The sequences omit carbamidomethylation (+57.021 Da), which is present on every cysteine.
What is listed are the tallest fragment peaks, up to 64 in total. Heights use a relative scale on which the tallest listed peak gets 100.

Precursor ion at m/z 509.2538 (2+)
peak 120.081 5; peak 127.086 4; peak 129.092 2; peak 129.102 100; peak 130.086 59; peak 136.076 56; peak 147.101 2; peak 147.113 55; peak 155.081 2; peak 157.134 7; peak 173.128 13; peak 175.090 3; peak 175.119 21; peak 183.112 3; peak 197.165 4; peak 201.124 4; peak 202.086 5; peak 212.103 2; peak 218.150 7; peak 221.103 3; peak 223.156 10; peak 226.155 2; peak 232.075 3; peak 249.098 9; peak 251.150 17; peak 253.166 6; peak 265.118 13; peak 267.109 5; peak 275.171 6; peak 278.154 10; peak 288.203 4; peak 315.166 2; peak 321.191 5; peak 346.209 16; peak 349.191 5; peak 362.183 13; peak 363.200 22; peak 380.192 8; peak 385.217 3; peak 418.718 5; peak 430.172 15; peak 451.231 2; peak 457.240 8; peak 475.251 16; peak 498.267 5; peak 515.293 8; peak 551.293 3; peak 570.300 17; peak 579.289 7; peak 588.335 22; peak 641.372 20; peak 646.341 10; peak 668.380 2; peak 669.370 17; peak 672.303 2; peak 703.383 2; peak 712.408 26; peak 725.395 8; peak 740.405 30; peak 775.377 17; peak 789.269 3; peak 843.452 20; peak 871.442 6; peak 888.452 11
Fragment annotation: y1 +K at 147.113, y2 +A at 218.150, y3 +G at 275.171, y4 +A at 346.209, y5 +E at 475.251, y6 +L at 588.335, y7 +H at 725.395, y7(2+) at 363.200, b3 +YEH at 430.172, b5 +LE at 672.303, y1-H2O at 129.102, y1-NH3 at 130.086, y2-NH3 at 201.124, y5-H2O at 457.240, y8-H2O(2+) at 418.718, a2 at 265.118, EHL-H2O internal at 362.183, EHL internal at 380.192, HLEA internal at 451.231, imm. Y at 136.076
Interpretation: YEHLEAGAK (99%)
PTMs: none | Calculated mass: 1016.4927 Da | Explained intensity: 55% | Backbone bonds with an ion: 7 of 8 | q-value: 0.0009 | Protein match: Glyceraldehyde-3-phosphate dehydrogenase (gap, Q73MM0) | Location: 113-121 | Organism: Treponema denticola | Neutral mass: 1016.493 Da | Peptide ends: one end was not made by the enzyme | Order not shown by the fragments: Y1-E2

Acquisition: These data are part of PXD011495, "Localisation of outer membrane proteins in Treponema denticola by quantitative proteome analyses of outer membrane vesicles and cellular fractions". Source organism: Treponema denticola ATCC 35405. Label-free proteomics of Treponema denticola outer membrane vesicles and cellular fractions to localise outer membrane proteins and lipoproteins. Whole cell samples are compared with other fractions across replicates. Sample conditions: strain: ATCC 35405. The digesting enzyme was trypsin. The peptide ions were fragmented by HCD; the mass spectrometer was Q Exactive.